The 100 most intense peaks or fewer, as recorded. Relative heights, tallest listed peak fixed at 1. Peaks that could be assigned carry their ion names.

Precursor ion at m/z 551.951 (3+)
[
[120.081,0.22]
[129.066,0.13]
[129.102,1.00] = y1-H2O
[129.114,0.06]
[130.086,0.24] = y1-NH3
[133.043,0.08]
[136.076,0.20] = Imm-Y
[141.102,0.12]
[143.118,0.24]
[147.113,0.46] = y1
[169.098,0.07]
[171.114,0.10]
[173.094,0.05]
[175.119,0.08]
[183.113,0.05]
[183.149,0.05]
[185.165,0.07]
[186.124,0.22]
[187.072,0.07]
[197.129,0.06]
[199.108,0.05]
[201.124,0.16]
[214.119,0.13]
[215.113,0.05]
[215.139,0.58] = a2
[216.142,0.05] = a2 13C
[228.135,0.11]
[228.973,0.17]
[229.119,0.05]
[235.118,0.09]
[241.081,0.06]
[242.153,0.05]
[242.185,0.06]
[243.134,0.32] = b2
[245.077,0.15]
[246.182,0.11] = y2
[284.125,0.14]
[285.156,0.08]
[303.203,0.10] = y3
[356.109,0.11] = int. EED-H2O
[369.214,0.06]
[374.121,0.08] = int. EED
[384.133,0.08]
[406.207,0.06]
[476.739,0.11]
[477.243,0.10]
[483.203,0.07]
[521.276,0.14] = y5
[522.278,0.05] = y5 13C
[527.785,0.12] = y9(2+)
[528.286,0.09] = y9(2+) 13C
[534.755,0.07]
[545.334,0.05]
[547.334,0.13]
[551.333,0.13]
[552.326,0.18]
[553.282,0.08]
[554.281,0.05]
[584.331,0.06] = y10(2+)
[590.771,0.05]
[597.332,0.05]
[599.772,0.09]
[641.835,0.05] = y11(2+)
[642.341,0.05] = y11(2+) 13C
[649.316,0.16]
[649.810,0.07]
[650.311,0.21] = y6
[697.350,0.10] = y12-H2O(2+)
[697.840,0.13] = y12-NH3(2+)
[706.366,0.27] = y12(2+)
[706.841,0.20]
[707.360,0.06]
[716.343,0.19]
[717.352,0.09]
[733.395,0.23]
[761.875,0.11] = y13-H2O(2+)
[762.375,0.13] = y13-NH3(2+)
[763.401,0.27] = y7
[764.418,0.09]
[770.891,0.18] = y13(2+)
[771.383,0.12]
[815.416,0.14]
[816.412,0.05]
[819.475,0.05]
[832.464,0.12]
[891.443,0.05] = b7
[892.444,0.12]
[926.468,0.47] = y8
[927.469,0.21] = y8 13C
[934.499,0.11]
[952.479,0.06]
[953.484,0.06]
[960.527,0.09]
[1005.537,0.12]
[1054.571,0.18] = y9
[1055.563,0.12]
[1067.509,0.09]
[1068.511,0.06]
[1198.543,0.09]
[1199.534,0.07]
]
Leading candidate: LEEDIKYLESMGVK (99%)
Modified residues: none
Matched intensity: 47%
Measured neutral mass: 1652.831 Da
Residues the ladder does not order: S10-M11

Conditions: Sample details: organism: Metallosphaera javensis; material: whole cells; treatment: none (host monoculture). The proteins were cleaved with trypsin. Spectra from Orbitrap Exploris 480, fragmentation method HCD.